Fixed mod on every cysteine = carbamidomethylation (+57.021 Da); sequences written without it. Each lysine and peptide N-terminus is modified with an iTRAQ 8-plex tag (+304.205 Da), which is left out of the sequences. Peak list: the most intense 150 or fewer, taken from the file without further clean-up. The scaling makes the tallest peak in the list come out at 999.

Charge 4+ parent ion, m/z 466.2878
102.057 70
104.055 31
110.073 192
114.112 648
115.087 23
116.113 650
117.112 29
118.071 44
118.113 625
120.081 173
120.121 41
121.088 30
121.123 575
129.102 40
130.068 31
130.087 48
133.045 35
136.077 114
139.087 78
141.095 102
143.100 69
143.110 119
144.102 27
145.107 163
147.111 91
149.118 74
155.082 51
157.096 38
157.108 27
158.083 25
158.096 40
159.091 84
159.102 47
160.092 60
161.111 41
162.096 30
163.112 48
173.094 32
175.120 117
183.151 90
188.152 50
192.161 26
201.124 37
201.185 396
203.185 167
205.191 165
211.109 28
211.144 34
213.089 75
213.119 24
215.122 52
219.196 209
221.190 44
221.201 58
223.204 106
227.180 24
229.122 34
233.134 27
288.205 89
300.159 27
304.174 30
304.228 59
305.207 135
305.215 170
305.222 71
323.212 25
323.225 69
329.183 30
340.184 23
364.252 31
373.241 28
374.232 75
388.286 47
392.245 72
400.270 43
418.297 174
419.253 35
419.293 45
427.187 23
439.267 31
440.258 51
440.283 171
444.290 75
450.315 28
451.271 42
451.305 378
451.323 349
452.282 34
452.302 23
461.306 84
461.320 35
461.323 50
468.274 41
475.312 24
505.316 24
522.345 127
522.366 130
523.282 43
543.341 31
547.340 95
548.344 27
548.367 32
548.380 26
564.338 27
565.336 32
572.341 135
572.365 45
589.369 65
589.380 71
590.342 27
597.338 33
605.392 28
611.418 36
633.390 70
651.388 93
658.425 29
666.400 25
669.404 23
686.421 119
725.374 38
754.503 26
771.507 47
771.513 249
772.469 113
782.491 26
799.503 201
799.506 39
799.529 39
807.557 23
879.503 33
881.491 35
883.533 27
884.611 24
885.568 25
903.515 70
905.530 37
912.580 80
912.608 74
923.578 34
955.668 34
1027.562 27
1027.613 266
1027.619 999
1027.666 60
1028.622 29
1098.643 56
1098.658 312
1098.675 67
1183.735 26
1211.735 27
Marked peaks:
mz,ion
1027.619,b6
116.113,reporter ion
114.112,reporter ion
118.113,reporter ion
121.123,reporter ion
451.323,y1
1098.658,b7
771.513,a4
572.341,b2-NH3
522.345,y2
686.421,b3
651.388,y3
912.580,b5
374.232,y4-NH3²⁺
633.390,y3-H2O
589.369,b2
120.121,reporter ion
799.506,b4
461.320,b1
452.282,QPIL internal
1028.622,b6 iso1
117.112,reporter ion
658.425,a3
1211.735,b8
1183.735,a8
782.491,b4-NH3
505.316,b6-H2O²⁺
669.404,b3-NH3
Candidate sequences:
1) RQPILDAIEAK, probability 99%
PTMs: only the fixed ones; Calculated mass: 1861.1247 Da; Explained intensity: 41%; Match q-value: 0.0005; Source protein: non-specific serine/threonine protein kinase (STK4, A0ABI7Y8A7); Residues: 549-559; Species: Felis catus; Observed mass: 1861.122 Da; Order taken from the database: none

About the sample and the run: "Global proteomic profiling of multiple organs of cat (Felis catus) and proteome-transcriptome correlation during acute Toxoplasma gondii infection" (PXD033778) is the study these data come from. The biological source of the sample is Felis catus. Experimental condition: time: 7 days post-infection. Digested with trypsin. Acquisition was done on TripleTOF 5600.